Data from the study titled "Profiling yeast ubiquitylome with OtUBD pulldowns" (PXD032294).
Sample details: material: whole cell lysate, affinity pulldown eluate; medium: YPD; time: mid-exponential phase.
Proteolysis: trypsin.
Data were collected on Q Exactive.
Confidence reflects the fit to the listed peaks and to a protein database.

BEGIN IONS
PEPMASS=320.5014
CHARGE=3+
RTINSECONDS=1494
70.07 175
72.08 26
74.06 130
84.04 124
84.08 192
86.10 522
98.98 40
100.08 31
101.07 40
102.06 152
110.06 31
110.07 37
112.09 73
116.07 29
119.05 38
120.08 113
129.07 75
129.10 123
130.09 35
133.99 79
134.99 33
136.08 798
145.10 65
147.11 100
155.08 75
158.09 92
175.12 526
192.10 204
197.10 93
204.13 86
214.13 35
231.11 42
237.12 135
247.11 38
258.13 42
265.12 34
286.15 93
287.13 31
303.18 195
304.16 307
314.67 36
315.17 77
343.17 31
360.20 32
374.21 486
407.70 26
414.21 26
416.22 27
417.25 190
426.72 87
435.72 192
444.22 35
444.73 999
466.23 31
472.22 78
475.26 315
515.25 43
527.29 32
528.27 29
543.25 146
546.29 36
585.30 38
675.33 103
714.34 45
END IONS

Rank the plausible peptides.
AGREELER (99%)

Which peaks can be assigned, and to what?
84.04 = immonium E-H2O | 86.10 = immonium L/I | 101.07 = a2 | 102.06 = immonium E | 112.09 = immonium R-NH3 | 129.07 = b2 | 158.09 = y1-NH3 | 175.12 = y1 | 214.13 = internal GR | 286.15 = y2-H2O | 287.13 = y2-NH3 | 304.16 = y2 | 343.17 = internal GRE | 407.70 = y6-NH3 2+ | 414.21 = b4 | 416.22 = y6 2+ | 417.25 = y3 | 435.72 = y7-H2O 2+ | 444.73 = y7 2+ | 472.22 = internal GREE | 528.27 = y4-H2O | 543.25 = b5 | 546.29 = y4 | 675.33 = y5